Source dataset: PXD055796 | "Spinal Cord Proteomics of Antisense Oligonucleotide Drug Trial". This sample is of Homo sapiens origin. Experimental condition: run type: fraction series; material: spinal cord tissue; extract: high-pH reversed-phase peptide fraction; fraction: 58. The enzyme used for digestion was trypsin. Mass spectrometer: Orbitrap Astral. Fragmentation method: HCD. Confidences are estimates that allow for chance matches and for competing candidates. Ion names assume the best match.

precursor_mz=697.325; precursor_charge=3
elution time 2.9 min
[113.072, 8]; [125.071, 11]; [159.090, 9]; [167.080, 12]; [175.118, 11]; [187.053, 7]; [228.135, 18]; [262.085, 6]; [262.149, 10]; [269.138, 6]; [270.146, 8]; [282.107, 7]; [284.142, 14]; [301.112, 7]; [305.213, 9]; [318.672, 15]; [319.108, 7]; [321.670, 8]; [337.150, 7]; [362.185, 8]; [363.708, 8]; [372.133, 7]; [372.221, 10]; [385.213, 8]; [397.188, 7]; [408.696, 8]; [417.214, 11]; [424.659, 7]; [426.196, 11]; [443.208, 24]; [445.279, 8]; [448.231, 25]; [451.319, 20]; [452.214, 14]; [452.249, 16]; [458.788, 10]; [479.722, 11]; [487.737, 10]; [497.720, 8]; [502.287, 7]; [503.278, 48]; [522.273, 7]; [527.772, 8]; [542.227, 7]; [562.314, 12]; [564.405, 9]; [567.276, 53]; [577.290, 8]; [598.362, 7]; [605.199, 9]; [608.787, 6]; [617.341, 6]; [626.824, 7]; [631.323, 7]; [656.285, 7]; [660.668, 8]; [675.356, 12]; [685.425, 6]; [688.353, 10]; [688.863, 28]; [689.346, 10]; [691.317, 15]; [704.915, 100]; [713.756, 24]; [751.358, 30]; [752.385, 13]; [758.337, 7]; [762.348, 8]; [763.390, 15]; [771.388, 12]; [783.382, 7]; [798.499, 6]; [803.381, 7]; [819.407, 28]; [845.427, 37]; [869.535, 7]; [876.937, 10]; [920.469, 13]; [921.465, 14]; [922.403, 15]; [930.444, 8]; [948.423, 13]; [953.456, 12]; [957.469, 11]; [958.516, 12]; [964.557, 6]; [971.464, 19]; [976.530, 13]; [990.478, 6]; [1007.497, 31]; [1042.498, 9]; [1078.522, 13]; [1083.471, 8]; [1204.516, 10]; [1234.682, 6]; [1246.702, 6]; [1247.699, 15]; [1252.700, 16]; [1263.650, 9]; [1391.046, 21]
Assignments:
- 159.090: Imm-W
- 175.118: y1
- 262.149: y2
- 305.213: whole tag
- 319.108: C(+57.02)AS internal
- 448.231: y3
- 452.214: y8-NH3 2+
- 452.249: b1
- 503.278: b2-CH4SO
- 567.276: b2
- 675.356: y5
- 691.317: p-H2O 3+
- 751.358: b4
- 762.348: y14 2+
- 819.407: y7
- 920.469: y8
- 921.465: y8 isotope
- 1007.497: y9
- 1078.522: y10
- 1083.471: b7
Interpretation: (+304.21)-M(+15.99)DPSTC(+57.02)ASTGSVQWSR, 99%
Formula: C79[13C]7H137N23[15N]2O31S2
Calculated monoisotopic mass: 2088.9529 Da
Intensity explained: 29%
Protein: Disintegrin and metalloproteinase domain-containing protein 10 (ADAM10, O14672)
Taxon: Homo sapiens
Residues whose order the peaks leave open: P3-S4, T5-C6, G10-S11, V12-Q13